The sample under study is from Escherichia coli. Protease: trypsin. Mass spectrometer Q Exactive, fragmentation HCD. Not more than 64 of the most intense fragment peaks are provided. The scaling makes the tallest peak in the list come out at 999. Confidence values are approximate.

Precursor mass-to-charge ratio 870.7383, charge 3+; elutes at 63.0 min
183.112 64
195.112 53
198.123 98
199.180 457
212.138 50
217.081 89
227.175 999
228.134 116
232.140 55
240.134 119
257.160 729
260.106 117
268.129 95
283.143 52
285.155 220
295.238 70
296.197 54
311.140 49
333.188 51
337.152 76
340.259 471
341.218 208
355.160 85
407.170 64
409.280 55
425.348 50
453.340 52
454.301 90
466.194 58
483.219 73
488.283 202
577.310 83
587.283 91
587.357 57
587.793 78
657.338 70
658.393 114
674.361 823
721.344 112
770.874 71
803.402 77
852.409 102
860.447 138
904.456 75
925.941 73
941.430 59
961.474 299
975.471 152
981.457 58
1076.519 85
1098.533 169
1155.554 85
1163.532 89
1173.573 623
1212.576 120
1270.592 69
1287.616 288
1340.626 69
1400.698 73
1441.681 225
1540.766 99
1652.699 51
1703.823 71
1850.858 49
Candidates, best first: {"[Carbamidomethyl]-NLSEMQFYVTQNHGTEPPFTGR": "likely, 65%"}
Measured neutral mass: 2609.193 Da
Ion assignments:
* 674.361 = y6
* 257.160 = a2
* 961.474 = y9
* 1441.681 = y13
* 285.155 = b2
* 1098.533 = y10
* 1212.576 = y11
* 260.106 = int MQ
* 721.344 = y13²⁺
* 852.409 = y15²⁺
* 268.129 = b2-NH3
* 1163.532 = y20²⁺
* 217.081 = int SE
* 355.160 = b3-NH3
* 577.310 = y5
* 803.402 = y7
* 904.456 = y8
* 925.941 = y16²⁺
* 483.219 = b4-H2O
* 770.874 = y14²⁺
* 1703.823 = y15
* 657.338 = y6-NH3
* 1340.626 = y12
* 981.457 = y17-NH3²⁺
* 232.140 = y2
* 195.112 = int PP
* 283.143 = int FY-CO
* 333.188 = y3
* 311.140 = int FY